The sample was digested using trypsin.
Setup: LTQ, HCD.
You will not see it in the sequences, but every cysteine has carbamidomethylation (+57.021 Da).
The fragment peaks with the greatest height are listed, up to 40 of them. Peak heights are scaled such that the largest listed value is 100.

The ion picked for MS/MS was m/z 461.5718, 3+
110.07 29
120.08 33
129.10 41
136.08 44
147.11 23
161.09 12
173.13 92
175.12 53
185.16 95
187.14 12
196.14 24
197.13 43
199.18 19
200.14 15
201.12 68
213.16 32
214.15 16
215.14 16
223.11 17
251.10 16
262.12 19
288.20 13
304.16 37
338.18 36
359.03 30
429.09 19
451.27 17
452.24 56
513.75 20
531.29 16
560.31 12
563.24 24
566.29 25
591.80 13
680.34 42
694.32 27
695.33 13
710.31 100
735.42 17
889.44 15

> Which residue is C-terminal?
Arginine, written R.

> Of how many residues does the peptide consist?
The peptide has 13 residues.

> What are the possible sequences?
SLVGHGDSVNEIR (prob. 99%)

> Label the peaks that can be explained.
110.07 → imm H
173.13 → a2
175.12 → y1
201.12 → b2
288.20 → y2
513.75 → y9 2+
531.29 → y4
591.80 → y11 2+
889.44 → y8

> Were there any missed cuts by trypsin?
None were missed.

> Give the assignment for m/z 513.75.
The ion y9 2+ accounts for m/z 513.75: the last 9 residues (HGDSVNEIR), charge 2+.

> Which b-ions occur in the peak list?
b2.